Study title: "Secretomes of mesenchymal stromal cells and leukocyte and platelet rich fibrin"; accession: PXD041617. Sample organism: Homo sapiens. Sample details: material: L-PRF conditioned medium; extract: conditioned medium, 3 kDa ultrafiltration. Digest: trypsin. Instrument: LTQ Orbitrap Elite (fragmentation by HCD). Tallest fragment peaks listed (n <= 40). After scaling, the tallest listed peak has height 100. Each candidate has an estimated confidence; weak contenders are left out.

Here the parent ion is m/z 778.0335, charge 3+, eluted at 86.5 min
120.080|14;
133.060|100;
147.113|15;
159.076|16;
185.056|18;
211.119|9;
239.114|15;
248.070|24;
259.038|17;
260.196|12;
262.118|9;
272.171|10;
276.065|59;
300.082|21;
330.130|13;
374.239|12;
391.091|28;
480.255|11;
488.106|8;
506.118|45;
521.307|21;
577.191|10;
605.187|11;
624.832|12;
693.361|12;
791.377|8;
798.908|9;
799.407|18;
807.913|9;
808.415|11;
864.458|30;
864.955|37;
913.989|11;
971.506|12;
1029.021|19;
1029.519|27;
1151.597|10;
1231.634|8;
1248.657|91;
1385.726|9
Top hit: DC[Carbamidomethyl]DDVLQTHPSGTQSGIFNIK - secure
Molecular formula: C98H154N28O36S
Calculated monoisotopic mass: 2331.0801 Da
Precursor mass error: -0.6 ppm
Share of listed intensity explained: 79%
Bond coverage: 12 of 20
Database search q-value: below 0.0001
Precursor neutral mass: 2331.079 Da
Order taken from the database: D1-C2, Q7-T8, S11-I17
Annotated peaks:
- 120.080: immonium F
- 147.113: y1
- 159.076: internal-GT
- 211.119: internal-TH-CO
- 239.114: internal-TH
- 248.070: a2
- 260.196: y2
- 262.118: internal-FN
- 276.065: b2
- 330.130: internal-DDV
- 374.239: y3
- 391.091: b3
- 480.255: internal-LQTH
- 488.106: b4-H2O
- 506.118: b4
- 521.307: y4
- 577.191: a5
- 605.187: b5
- 624.832: y12 2+
- 693.361: y13 2+
- 798.908: y15-H2O 2+
- 799.407: y15-NH3 2+
- 807.913: y15 2+
- 808.415: y15 2+ iso1
- 864.458: y16 2+
- 864.955: y16 2+ iso1
- 913.989: y17 2+
- 971.506: y18 2+
- 1029.021: y19 2+
- 1029.519: y19 2+ iso1
- 1151.597: y11
- 1231.634: y12-NH3
- 1248.657: y12
- 1385.726: y13